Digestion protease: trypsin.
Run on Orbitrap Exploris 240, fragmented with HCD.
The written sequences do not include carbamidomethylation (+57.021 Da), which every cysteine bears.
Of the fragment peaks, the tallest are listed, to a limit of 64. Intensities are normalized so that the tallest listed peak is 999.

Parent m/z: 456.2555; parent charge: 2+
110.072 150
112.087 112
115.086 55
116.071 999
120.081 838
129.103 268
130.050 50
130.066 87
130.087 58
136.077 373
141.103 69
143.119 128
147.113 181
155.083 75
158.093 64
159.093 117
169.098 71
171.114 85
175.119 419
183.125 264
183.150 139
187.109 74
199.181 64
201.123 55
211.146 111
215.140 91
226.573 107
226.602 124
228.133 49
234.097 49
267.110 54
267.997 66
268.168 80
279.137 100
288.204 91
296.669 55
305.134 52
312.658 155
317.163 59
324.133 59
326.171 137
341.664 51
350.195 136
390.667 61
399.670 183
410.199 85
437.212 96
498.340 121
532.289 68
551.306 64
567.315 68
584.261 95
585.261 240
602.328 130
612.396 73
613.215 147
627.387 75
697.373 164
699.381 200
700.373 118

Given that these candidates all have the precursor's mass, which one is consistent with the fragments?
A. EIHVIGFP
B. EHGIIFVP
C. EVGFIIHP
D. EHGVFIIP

EHGIIFVP, labeled B. Totals of matched b and y ions: 1 for A, 6 for B, 1 for C and 3 for D.

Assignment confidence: 99%
Fragment ions: 116.071 (y1), 215.140 (y2), 267.110 (b2), 324.133 (b3), 437.212 (b4), 697.373 (b6), 532.289 (b5-H2O), 110.072 (imm H), 120.081 (imm F)